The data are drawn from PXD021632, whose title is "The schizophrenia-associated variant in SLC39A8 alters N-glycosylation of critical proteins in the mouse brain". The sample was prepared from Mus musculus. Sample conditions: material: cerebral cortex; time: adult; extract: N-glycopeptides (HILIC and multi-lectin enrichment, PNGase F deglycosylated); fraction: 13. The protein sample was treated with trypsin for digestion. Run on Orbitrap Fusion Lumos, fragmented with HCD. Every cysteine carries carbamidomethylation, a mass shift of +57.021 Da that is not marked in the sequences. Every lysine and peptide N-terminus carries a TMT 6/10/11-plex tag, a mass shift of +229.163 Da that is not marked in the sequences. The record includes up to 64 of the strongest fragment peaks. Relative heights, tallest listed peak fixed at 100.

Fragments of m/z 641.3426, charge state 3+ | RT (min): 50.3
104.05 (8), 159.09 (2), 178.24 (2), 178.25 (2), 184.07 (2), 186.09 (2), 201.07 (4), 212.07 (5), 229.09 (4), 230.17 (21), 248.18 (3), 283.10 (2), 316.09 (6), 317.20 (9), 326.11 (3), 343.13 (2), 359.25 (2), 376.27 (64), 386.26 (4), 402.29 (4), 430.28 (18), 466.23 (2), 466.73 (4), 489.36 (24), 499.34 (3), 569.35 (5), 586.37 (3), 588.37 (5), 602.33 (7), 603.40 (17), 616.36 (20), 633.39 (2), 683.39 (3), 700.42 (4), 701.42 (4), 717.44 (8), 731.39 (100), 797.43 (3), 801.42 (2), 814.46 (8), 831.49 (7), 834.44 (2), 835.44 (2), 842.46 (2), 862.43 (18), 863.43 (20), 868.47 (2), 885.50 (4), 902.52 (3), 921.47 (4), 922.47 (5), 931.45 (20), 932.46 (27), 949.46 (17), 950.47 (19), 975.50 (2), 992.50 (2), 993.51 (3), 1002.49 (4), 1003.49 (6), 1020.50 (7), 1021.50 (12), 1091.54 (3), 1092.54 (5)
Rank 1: SLWN[Deamidated]MSAANNNIK
ID confidence: 99%
Next best: n/a
Modified residues: deamidation on N4
Molecular formula: C78[13C]8H138N20[15N]2O25S
Theoretical neutral mass: 1921.0133 Da
Error: -3.8 ppm
Bonds covered: 12 of 12
From protein: Oligodendrocyte-myelin glycoprotein (Omg, Q63912)
Location: 100-112
Neutral mass: 1921.006 Da
Marked peaks:
104.05 8 immonium M
159.09 2 immonium W
178.24 2 unassigned
178.25 2 unassigned
184.07 2 unassigned
186.09 2 int. AN
201.07 4 unassigned
212.07 5 unassigned
229.09 4 int. NN
230.17 21 cleaved tag
248.18 3 unassigned
283.10 2 unassigned
316.09 6 unassigned
317.20 9 b1
326.11 3 unassigned
343.13 2 int. NNN
359.25 2 y1-17
376.27 64 y1
386.26 4 unassigned
402.29 4 a2
430.28 18 b2
466.23 2 unassigned
466.73 4 unassigned
489.36 24 y2
499.34 3 unassigned
569.35 5 unassigned
586.37 3 y3-17
588.37 5 a3
602.33 7 unassigned
603.40 17 y3
616.36 20 b3
633.39 2 unassigned
683.39 3 unassigned
700.42 4 y4-17
701.42 4 unassigned
717.44 8 y4
731.39 100 b4
797.43 3 unassigned
801.42 2 unassigned
814.46 8 y5-17
831.49 7 y5
834.44 2 a5
835.44 2 a5 iso1
842.46 2 unassigned
862.43 18 b5
863.43 20 b5 iso1
868.47 2 unassigned
885.50 4 y6-17
902.52 3 y6
921.47 4 a6
922.47 5 unassigned
931.45 20 b6-18
932.46 27 unassigned
949.46 17 b6
950.47 19 b6 iso1
975.50 2 unassigned
992.50 2 a7
993.51 3 unassigned
1002.49 4 b7-18
1003.49 6 unassigned
1020.50 7 b7
1021.50 12 unassigned
1091.54 3 b8
1092.54 5 unassigned